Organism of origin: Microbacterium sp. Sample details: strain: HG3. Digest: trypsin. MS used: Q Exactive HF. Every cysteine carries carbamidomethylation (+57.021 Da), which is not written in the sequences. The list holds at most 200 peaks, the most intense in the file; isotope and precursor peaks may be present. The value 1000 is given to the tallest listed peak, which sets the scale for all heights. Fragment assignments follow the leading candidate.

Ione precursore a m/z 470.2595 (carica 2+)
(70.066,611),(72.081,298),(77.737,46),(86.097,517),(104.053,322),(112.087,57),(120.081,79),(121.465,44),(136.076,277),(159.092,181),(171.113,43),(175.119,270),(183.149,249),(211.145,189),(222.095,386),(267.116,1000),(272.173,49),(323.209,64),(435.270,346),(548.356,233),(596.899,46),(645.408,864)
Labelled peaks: 175.119 -> y1; 435.270 -> y3; 548.356 -> y4; 645.408 -> y5; 323.209 -> y5++; 267.116 -> a2; 183.149 -> internal-PL-CO; 211.145 -> internal-PL; 70.066 -> immonium P; 86.097 -> immonium L/I; 104.053 -> immonium M; 112.087 -> immonium R-NH3; 120.081 -> immonium F; 136.076 -> immonium Y
ID: MYPLLFR
Reliability: high
Close rivals: nothing close
Modified residues: none; Formula: C46H70N10O9S; Calculated monoisotopic mass: 938.5048 Da; Precursor error: -0.4 ppm; Matched intensity: 82%; Bond coverage: 4 of 6; Neutral mass: 938.504 Da